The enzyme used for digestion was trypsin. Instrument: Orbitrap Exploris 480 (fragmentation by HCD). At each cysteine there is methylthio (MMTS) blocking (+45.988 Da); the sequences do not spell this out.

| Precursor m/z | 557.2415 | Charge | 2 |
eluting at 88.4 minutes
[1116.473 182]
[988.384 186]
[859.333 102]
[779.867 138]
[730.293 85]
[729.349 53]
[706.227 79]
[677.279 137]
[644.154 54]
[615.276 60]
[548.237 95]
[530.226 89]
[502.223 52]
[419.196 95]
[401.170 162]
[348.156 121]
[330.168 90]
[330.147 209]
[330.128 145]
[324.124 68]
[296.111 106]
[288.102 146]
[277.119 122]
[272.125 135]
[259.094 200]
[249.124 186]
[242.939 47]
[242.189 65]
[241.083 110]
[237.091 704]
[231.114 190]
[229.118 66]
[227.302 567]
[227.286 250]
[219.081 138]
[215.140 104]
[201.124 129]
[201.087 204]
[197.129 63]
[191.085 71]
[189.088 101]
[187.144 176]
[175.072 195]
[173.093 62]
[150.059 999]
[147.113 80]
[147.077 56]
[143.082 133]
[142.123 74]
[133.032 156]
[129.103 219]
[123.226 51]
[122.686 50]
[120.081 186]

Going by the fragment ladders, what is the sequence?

Precursor (2+) at m/z 557.2415: neutral mass 1112.468 Da.

From the C-terminus, the y series, with water plus one proton (19.018) as its origin:
y1 150.059: +131.041 = M
y2 237.091: +87.032 = S
y3 324.124: +87.033 = S
From the final y ion to the full peptide (MH+): 789.35 = a stretch that the mass alone does not identify

We read the b series from the N-terminus, starting from a proton (1.007):
b2 277.119: +276.112 = perhaps E + F (order unknown)
b3 348.156: +71.037 = A
b4 419.196: +71.040 = A
b5 548.237: +129.041 = E
b6 677.279: +129.042 = E

The complement of y 324.124 lies 113.08 from b 677.279: L/I

The steps fix {276.112}AAEELSSM, where a mass stands for residues that they leave open. L is written for L/I.

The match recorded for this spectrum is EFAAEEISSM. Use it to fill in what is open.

- EF: calculated 276.111, observed 276.112
Its calculated mass is 1112.470 Da, and the precursor gives 1112.468.

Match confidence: 99%
Annotated peaks: 150.059 is y1; 237.091 is y2; 330.147 is b3-H2O; 120.081 is imm F; 249.124 is a2; 401.170 is int AAEE; 330.128 is int AEE; 219.081 is y2-H2O; 677.279 is b6; 272.125 is int AAE; 277.119 is b2; 348.156 is b3; 419.196 is b4; 548.237 is b5; 330.168 is int EIS; 530.226 is b5-H2O; 324.124 is y3